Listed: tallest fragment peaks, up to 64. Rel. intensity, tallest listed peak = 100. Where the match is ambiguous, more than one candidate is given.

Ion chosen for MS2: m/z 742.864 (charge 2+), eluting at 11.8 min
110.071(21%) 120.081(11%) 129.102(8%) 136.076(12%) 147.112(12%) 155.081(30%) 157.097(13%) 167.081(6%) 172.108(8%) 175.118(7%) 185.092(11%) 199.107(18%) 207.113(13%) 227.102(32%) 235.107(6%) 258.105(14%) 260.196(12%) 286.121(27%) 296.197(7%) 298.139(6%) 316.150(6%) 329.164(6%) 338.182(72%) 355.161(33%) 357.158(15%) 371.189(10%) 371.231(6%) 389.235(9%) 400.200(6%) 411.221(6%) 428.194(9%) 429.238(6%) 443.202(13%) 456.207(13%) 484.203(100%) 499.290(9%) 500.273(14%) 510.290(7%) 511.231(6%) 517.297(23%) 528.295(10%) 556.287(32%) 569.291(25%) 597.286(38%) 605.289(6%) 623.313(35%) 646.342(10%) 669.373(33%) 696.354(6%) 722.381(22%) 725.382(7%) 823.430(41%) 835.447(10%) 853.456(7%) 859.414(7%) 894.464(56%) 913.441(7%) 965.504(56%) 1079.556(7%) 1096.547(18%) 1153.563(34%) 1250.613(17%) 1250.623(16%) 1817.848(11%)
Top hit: FSPGMAATVGIDYR 0.99
Modified residues: none
Elemental formula: C66H101N17O20S
Monoisotopic mass: 1483.7129 Da
Bonds covered: 10 of 13
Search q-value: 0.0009
Residues the ladder does not order: F1-S2, G10-D12
Peak labels: 120.081: imm(F); 136.076: imm(Y); 175.118: y1; 207.113: a2; 235.107: b2; 286.121: int(PGM); 338.182: y2; 357.158: int(PGMA); 371.231: int(TVGI); 428.194: int(PGMAA); 623.313: y5; 722.381: y6; 823.430: y7; 894.464: y8; 965.504: y9; 1096.547: y10; 1153.563: y11; 1250.623: y12

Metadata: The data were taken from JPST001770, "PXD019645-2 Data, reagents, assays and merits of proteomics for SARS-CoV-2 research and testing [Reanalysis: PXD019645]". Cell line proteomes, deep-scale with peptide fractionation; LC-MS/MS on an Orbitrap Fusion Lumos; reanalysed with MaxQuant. The proteins were cleaved with trypsin. What were the spectra measured on? Orbitrap Fusion Lumos.